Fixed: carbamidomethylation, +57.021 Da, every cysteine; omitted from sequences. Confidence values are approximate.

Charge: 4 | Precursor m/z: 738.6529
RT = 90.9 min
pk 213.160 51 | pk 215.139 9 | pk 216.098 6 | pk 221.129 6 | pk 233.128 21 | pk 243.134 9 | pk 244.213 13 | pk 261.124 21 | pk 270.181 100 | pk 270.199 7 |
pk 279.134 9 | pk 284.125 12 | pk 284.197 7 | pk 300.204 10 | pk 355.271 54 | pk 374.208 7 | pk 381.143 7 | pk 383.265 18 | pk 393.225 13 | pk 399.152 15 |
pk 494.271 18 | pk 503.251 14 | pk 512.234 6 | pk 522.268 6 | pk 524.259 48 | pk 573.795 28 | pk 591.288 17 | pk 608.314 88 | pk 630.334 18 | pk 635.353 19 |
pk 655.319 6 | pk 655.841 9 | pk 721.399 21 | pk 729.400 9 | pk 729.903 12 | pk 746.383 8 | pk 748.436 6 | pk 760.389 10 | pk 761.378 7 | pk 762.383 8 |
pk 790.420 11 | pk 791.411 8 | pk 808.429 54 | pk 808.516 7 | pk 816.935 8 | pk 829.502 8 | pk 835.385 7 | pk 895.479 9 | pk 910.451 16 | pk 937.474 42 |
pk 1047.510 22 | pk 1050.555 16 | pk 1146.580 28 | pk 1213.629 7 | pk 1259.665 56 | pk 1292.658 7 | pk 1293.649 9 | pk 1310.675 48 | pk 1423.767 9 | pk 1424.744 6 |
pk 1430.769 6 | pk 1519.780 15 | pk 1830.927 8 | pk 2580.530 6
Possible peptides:
  VLGIPGEDLIGVEHVIPYLESINTFAR	confident, 99%
PTMs: none | Formula: C136H215N33O40 | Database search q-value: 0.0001
Assignments:
pk 213.160 51 "b2" | pk 215.139 9 "internal LE-CO" | pk 216.098 6 "internal NT" | pk 221.129 6 "?" | pk 233.128 21 "internal PY-CO" | pk 243.134 9 "internal LE" | pk 244.213 13 "?" | pk 261.124 21 "internal PY" | pk 270.181 100 "b3" | pk 270.199 7 "?" |
pk 279.134 9 "?" | pk 284.125 12 "internal PGE" | pk 284.197 7 "internal LGI" | pk 300.204 10 "?" | pk 355.271 54 "a4" | pk 374.208 7 "internal IPY" | pk 381.143 7 "?" | pk 383.265 18 "b4" | pk 393.225 13 "y3" | pk 399.152 15 "internal PGED" |
pk 494.271 18 "y4" | pk 503.251 14 "internal PYLE" | pk 512.234 6 "internal PGEDL" | pk 522.268 6 "?" | pk 524.259 48 "?" | pk 573.795 28 "?" | pk 591.288 17 "y5-NH3" | pk 608.314 88 "y5" | pk 630.334 18 "?" | pk 635.353 19 "?" |
pk 655.319 6 "?" | pk 655.841 9 "y11++" | pk 721.399 21 "y6" | pk 729.400 9 "?" | pk 729.903 12 "?" | pk 746.383 8 "?" | pk 748.436 6 "?" | pk 760.389 10 "?" | pk 761.378 7 "?" | pk 762.383 8 "?" |
pk 790.420 11 "y7-H2O" | pk 791.411 8 "y7-NH3" | pk 808.429 54 "y7" | pk 808.516 7 "?" | pk 816.935 8 "?" | pk 829.502 8 "?" | pk 835.385 7 "?" | pk 895.479 9 "?" | pk 910.451 16 "?" | pk 937.474 42 "y8" |
pk 1047.510 22 "?" | pk 1050.555 16 "y9" | pk 1146.580 28 "?" | pk 1213.629 7 "y10" | pk 1259.665 56 "?" | pk 1292.658 7 "y11-H2O" | pk 1293.649 9 "y11-NH3" | pk 1310.675 48 "y11" | pk 1423.767 9 "y12" | pk 1424.744 6 "?" |
pk 1430.769 6 "?" | pk 1519.780 15 "?" | pk 1830.927 8 "?" | pk 2580.530 6 "?"

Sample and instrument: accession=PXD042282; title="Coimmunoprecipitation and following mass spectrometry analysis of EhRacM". Taxon: Entamoeba histolytica HM-1:IMSS. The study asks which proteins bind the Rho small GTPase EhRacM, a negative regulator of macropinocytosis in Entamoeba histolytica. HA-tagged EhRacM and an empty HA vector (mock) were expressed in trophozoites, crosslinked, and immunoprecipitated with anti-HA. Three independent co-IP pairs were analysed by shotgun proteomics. Conditions of this sample: strain: HM-1:IMSS; material: trophozoites; genotype: empty vector (pEhEx-HA mock); treatment: DSP crosslinking; medium: BIS medium; extract: anti-HA co-immunoprecipitation eluate. Enzyme used for proteolysis: trypsin. Instrument of acquisition: Orbitrap Fusion Lumos.